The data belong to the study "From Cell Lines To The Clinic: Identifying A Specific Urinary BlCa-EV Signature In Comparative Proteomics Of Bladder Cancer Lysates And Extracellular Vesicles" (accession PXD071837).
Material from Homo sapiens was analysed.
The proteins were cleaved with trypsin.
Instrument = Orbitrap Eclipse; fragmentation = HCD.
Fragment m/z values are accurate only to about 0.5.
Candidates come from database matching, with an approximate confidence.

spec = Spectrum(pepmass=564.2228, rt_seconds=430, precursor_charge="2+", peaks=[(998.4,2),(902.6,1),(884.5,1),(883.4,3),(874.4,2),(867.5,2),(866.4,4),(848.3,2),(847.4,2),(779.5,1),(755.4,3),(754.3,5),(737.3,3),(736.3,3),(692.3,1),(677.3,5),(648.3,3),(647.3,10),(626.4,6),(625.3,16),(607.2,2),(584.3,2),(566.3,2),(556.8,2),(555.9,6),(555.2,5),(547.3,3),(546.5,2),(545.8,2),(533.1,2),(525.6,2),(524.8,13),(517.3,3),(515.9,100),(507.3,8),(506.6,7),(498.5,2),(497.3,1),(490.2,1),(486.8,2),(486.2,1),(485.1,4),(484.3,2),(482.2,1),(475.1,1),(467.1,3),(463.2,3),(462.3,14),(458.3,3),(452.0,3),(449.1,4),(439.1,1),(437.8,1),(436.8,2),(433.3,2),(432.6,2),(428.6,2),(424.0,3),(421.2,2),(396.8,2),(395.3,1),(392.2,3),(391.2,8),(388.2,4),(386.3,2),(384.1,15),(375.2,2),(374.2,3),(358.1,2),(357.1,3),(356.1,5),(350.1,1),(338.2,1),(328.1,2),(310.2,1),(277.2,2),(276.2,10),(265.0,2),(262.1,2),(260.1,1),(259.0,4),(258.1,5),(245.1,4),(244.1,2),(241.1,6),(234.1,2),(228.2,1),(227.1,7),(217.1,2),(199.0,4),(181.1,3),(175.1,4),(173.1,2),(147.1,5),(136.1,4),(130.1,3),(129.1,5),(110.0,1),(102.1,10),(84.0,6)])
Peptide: EDEEYADEK
Est. probability: 99%
Modifications: none
Explained intensity: 30%
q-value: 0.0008
Source protein: 17S U2 SnRNP complex component HTATSF1 (HTATSF1, O43719)
Residues: 646-654
Measured neutral mass: 1126.431 Da
Residues whose order the peaks leave open: none
Identified fragments: 102.1 -> a(1); 129.1 -> y(1)-H2O; 136.1 -> Y immonium; 147.1 -> y(1); 217.1 -> a(2); 227.1 -> b(2)-H2O; 245.1 -> b(2); 258.1 -> y(2)-H2O; 276.2 -> y(2); 356.1 -> b(3)-H2O; 391.2 -> y(3); 392.2 -> y(3) 13C; 462.3 -> y(4); 463.2 -> y(4) 13C; 485.1 -> b(4)-H2O; 486.2 -> b(4)-H2O 13C; 625.3 -> y(5); 626.4 -> y(5) 13C; 736.3 -> y(6)-H2O; 754.3 -> y(6); 755.4 -> y(6) 13C; 866.4 -> y(7)-NH3; 867.5 -> y(7)-NH3 13C; 883.4 -> y(7); 884.5 -> y(7) 13C; 998.4 -> y(8)